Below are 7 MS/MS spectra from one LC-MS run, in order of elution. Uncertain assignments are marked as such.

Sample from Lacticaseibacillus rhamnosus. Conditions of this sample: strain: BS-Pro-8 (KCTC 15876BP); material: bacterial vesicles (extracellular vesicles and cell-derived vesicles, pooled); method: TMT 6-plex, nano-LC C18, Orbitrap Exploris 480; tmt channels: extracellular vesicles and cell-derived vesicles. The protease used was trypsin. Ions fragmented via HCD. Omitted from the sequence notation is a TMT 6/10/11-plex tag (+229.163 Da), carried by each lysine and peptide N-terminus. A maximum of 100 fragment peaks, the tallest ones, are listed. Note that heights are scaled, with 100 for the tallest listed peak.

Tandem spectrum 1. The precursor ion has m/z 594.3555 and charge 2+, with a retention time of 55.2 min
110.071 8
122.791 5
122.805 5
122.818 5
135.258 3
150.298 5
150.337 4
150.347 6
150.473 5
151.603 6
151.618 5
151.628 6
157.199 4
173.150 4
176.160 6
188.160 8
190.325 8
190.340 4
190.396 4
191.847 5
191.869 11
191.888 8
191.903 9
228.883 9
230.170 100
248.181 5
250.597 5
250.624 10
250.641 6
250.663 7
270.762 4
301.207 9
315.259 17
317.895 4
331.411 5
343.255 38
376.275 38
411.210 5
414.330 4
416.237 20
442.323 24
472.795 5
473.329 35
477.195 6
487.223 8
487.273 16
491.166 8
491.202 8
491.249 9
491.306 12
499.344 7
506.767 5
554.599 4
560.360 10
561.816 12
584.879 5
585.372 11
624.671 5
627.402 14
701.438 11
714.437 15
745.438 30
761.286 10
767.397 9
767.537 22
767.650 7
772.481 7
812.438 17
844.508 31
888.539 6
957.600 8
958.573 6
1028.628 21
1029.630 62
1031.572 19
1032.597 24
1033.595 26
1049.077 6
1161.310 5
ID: ADADPIK
Assignment confidence: very low, 30%
Runners-up: another sequence or form, medium, 70%
Measured neutral mass: 1186.696 Da
Identified fragments:
| m/z | ion |
|---|---|
| 376.275 | y1 |
| 701.438 | y4 |
| 772.481 | y5 |
| 301.207 | b1 |
| 416.237 | b2 |
| 487.273 | b3 |
| 812.438 | b6 |
| 230.170 | cleaved tag |
Looks chimeric with: IVGQSPK, 2+, precursor 593.88. Ions: b2 442.323, y2 473.329, b3 499.344, y3 560.360, b4 627.402, b5 714.437, y5 745.438, y6 844.508

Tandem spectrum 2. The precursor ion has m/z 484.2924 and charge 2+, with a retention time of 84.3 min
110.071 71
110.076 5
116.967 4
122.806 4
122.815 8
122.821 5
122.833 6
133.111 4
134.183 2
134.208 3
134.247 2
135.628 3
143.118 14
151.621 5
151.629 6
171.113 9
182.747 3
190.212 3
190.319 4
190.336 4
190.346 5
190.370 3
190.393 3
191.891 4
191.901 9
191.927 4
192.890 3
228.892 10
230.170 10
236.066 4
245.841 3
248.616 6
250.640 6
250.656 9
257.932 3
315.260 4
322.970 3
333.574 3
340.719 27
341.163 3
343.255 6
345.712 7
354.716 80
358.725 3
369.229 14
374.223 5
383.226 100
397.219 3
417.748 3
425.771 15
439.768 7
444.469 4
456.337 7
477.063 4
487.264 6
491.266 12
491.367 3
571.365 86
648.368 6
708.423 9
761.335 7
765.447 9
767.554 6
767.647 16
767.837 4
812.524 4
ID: ILDHGLA
Assignment confidence: very low, 30%
Runners-up: LIDHGIA, very low, 30%; another sequence or form, low, 40%
Leucine and isoleucine cannot be told apart here.
Measured neutral mass: 966.570 Da
Identified fragments (first sequence):
| m/z | ion |
|---|---|
| 397.219 | y4 |
| 343.255 | b1 |
| 456.337 | b2 |
| 571.365 | b3 |
| 708.423 | b4 |
| 354.716 | b4 2+ |
| 765.447 | b5 |
| 383.226 | b5 2+ |
| 439.768 | b6 2+ |
| 345.712 | b4-H2O 2+ |
| 374.223 | b5-H2O 2+ |
| 315.260 | a1 |
| 143.118 | GL-CO internal |
| 171.113 | GL internal |
| 110.071 | imm. H |
| 230.170 | cleaved tag |

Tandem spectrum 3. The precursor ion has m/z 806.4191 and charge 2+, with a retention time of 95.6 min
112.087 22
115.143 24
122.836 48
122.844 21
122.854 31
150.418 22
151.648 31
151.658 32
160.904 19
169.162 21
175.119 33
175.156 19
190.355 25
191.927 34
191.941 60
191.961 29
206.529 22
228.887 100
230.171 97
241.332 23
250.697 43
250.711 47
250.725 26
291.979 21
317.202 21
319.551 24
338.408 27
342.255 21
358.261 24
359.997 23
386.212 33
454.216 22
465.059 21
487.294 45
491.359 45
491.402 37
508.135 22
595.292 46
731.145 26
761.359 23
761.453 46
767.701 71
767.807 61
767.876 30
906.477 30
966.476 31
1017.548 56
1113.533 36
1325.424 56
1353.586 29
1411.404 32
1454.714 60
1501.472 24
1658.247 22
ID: SYDGTVNFIPNR
Assignment confidence: medium, 80%
Runners-up: another sequence or form, very low, 20%
Measured neutral mass: 1610.824 Da
Identified fragments:
| m/z | ion |
|---|---|
| 175.119 | y1 |
| 386.212 | y3 |
| 1017.548 | y9 |
| 317.202 | b1 |
| 595.292 | b3 |
| 966.476 | b7 |
| 1113.533 | b8 |
| 112.087 | imm. R-NH3 |
| 230.171 | cleaved tag |

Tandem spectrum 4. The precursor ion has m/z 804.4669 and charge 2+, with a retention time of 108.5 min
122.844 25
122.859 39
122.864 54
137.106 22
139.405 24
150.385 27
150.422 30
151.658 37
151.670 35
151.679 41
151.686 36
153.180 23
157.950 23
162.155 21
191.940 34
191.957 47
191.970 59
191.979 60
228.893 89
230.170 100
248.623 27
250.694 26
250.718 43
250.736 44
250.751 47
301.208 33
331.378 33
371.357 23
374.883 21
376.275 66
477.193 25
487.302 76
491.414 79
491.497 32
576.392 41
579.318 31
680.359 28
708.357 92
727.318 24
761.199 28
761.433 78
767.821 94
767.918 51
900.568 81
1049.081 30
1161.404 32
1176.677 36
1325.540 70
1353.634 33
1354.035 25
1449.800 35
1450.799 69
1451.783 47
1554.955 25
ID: AMFEPAGVTVK
Assignment confidence: fairly high, 85%
Runners-up: another sequence or form, very low, 15%
Mods: only the fixed ones | Measured neutral mass: 1606.919 Da | Order taken from the database: P5-V8, T9-V10
Identified fragments:
| m/z | ion |
|---|---|
| 376.275 | y1 |
| 576.392 | y3 |
| 900.568 | y7 |
| 1176.677 | y9 |
| 301.208 | b1 |
| 579.318 | b3 |
| 708.357 | b4 |
| 680.359 | a4 |
| 230.170 | cleaved tag |

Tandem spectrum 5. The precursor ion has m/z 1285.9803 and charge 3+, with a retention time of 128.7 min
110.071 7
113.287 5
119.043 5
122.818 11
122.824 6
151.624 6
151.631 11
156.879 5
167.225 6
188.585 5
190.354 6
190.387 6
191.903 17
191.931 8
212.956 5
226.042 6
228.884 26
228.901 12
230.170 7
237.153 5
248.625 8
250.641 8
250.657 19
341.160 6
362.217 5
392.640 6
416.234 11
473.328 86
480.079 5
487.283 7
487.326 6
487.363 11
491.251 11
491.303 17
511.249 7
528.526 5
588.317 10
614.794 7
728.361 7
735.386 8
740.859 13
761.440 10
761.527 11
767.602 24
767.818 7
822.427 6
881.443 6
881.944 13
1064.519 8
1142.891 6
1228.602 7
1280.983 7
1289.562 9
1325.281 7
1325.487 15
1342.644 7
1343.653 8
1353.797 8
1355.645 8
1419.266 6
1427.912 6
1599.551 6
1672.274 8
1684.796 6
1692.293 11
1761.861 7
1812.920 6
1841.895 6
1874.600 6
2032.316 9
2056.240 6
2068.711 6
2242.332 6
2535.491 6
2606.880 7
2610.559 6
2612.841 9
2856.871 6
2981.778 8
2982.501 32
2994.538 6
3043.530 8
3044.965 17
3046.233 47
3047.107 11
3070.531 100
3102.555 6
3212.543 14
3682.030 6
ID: ADTAFSNQYQVGEQLTLPIAHGEGNYYADPK
Assignment confidence: fairly high, 90%
Mods: only the fixed ones | Source protein: Phosphoribosylformylglycinamidine synthase subunit PurQ (purQ, A0A2A5L5W4) | Measured neutral mass: 3854.919 Da | Order taken from the database: A1-D2, T3-A4, S6-Q8, Y9-Q10, V11-H21, G22-D29, P30-K31
Identified fragments:
| m/z | ion |
|---|---|
| 473.328 | y2 |
| 1342.644 | y10 |
| 416.234 | b2 |
| 588.317 | b4 |
| 735.386 | b5 |
| 1064.519 | b8 |
| 1355.645 | b10 |
| 1692.293 | b29 2+ |
| 110.071 | imm. H |
| 230.170 | cleaved tag |
| 1343.653 | y10 iso1 |

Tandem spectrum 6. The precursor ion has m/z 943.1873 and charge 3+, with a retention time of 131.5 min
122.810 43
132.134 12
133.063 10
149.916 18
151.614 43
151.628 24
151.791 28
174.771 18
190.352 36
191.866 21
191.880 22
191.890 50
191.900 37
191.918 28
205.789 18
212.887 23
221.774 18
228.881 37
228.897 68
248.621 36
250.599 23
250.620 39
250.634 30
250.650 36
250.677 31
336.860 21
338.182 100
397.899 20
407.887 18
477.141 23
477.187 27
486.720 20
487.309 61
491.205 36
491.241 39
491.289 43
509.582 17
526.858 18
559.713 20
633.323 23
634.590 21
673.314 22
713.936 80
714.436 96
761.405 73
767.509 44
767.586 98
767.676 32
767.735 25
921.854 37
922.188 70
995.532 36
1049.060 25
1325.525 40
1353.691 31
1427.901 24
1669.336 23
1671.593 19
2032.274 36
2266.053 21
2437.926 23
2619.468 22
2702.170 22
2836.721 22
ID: unknown
Measured neutral mass: 2826.540 Da

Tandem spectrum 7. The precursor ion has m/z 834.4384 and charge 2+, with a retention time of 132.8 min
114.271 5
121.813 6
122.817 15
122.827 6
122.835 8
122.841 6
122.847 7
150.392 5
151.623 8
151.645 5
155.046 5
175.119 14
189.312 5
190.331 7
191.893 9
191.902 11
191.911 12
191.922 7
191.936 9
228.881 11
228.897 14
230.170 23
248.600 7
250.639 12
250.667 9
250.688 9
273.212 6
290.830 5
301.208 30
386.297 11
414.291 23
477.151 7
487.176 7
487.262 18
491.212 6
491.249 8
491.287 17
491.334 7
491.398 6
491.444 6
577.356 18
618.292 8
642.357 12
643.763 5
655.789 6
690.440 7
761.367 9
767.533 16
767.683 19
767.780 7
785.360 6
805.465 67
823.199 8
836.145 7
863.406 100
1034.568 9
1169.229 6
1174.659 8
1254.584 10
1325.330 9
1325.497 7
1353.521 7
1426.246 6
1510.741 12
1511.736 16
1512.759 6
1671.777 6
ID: AIYLDPMPSFER
Assignment confidence: medium, 80%
Runners-up: another sequence or form, very low, 20%
Measured neutral mass: 1666.862 Da
Identified fragments:
| m/z | ion |
|---|---|
| 175.119 | y1 |
| 863.406 | y7 |
| 1254.584 | y10 |
| 301.208 | b1 |
| 414.291 | b2 |
| 577.356 | b3 |
| 690.440 | b4 |
| 805.465 | b5 |
| 618.292 | y5-NH3 |
| 273.212 | a1 |
| 386.297 | a2 |
| 230.170 | cleaved tag |